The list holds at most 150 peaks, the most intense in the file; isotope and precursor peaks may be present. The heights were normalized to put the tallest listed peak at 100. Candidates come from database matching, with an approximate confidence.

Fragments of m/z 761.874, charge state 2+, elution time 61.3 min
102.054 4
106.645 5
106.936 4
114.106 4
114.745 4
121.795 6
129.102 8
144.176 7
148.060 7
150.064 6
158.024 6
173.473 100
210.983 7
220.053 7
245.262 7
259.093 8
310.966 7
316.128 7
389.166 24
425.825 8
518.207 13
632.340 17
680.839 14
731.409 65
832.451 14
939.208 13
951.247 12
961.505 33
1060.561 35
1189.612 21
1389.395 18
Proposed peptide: KGADFLVTEVENGGS (near certain, 99%)
Matched intensity: 43% | Backbone bonds with an ion: 7 of 14 | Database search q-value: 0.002 | Protein: Pyruvate kinase PKM (PKM, P14618) | Position in protein: 188-202 | Organism: Homo sapiens | Order not fixed by the main ion series: K1-L6, N12-G13, G14-S15
Peaks accounted for: 632.34 -> b6 | 731.41 -> b7 | 832.45 -> b8 | 961.51 -> b9 | 1060.56 -> b10 | 1189.61 -> b11 | 680.84 -> b13²⁺ | 316.13 -> y4-H2O | 102.05 -> E immonium

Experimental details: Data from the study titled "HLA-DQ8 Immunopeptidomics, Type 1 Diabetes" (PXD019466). Organism(s): Homo sapiens. Cells lysed, HLA-DQ purified with anti-DQ antibody (SPV-L3), peptides eluted with acetic acid, RP-HPLC fractionated, concatenated fractions analysed by nanoLC on Orbitrap Fusion, data-dependent acquisition. Recorded for this sample: material: B lymphoblastoid cells (EBV-transformed), HLA-DQ8 immunopurified peptides; extract: anti-HLA-DQ immunoaffinity, acid elution. The peptides were not produced by a protease digestion step. Spectrometer: Orbitrap Fusion.